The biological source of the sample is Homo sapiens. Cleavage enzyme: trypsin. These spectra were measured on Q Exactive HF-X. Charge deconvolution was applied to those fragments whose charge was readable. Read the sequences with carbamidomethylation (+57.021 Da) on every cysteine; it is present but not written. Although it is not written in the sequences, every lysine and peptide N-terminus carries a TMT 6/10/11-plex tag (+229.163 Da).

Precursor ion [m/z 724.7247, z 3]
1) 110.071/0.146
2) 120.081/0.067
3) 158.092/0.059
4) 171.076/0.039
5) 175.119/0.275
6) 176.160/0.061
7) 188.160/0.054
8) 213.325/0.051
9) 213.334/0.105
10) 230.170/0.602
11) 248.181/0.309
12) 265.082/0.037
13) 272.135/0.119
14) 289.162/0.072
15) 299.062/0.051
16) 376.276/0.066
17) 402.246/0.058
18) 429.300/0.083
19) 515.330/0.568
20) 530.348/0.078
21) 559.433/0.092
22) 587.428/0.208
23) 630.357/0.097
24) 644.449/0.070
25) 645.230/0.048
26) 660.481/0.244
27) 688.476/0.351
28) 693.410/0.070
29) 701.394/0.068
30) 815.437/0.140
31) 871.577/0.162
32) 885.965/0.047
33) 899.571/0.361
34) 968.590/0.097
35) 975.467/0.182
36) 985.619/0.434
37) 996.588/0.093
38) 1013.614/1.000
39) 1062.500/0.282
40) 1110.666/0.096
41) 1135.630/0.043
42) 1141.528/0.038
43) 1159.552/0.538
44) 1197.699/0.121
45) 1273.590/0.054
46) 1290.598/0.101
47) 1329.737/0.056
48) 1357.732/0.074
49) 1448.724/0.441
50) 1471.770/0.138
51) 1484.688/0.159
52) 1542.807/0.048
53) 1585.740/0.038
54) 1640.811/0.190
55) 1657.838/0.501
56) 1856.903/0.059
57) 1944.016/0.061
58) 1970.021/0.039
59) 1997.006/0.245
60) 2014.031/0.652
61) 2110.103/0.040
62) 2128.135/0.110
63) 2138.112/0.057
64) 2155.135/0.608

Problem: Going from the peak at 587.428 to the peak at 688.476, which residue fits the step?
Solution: Difference 101.048, in line with threonine (T) (residue mass 101.048).

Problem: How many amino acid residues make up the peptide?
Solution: A total of 15 residues.

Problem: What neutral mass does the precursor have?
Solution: 2171.152 Da [(m/z − 1.00728) × 3].

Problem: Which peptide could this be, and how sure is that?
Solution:
- KTPNNPSCNADLINR (secure, 99%)

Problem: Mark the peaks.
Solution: 175.119: y1, 289.162: y2, 402.246: y3, 515.330: y4, 630.357: y5, 701.394: y6, 815.437: y7, 975.467: y8, 1062.500: y9, 1159.552: y10, 1273.590: y11, 1484.688: y13, 1585.740: y14, 587.428: b1, 688.476: b2, 899.571: b4, 1013.614: b5, 1110.666: b6, 1197.699: b7, 1357.732: b8, 1471.770: b9, 1542.807: b10, 1657.838: b11, 885.965: b12 2+, 158.092: y1-NH3, 272.135: y2-NH3, 996.588: b5-NH3, 1640.811: b11-NH3, 559.433: a1, 660.481: a2, 871.577: a4, 985.619: a5, 1329.737: a8, 645.230: int(PSCNAD), 230.170: intact tag